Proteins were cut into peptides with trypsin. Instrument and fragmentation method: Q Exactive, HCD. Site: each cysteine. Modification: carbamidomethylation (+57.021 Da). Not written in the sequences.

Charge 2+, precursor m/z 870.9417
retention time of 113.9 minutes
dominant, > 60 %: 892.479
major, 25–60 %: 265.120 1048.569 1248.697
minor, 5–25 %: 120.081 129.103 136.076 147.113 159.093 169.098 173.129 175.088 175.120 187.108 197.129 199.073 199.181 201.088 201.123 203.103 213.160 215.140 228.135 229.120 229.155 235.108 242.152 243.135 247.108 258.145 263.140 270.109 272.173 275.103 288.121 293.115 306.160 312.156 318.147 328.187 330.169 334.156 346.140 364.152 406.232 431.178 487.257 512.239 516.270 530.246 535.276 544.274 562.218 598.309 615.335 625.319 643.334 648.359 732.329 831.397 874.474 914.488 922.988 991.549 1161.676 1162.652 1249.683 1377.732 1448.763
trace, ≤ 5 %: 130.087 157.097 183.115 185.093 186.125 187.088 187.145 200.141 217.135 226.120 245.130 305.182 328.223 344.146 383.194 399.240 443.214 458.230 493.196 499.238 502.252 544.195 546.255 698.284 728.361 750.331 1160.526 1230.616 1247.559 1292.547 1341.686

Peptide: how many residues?
16 residues long.

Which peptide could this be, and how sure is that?
- EYAESLGVPFLETSAK (high)

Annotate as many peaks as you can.
immonium F: 120.081
y1-H2O: 129.103
y1-NH3: 130.087
immonium Y: 136.076
y1: 147.113
int(GV): 157.097
int(VP): 197.129
y2-H2O: 200.141
int(AE): 201.088
y2-NH3: 201.123
int(LE-CO): 215.140
int(PF-CO): 217.135
int(YA): 235.108
int(LE): 243.135
int(PF): 245.130
int(SLG): 258.145
a2: 265.120
int(AES-H2O): 270.109
b2-H2O: 275.103
int(AES): 288.121
b2: 293.115
y3: 305.182
int(ESL-H2O): 312.156
int(ESL): 330.169
b3-H2O: 346.140
b3: 364.152
y4: 406.232
int(PFLE): 487.257
b4: 493.196
y5: 535.276
b5-H2O: 562.218
y6: 648.359
b7-H2O: 732.329
b7: 750.331
b8-H2O: 831.397
y8-H2O: 874.474
y8: 892.479
y9: 991.549
y10: 1048.569
y12: 1248.697
y13: 1377.732
y14: 1448.763

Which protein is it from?
Ras-related protein Rab-1A (NEMVEDRAFT_v1g167582, A7S806), residues 141 to 156.

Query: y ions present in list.
y1, y3, y4, y5, y6, y8, y9, y10, y12, y13 and y14.

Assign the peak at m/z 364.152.
The peak at m/z 364.152 belongs to b3, i.e. the first 3 residues (EYA), charge 1+.

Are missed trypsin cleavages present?
None present.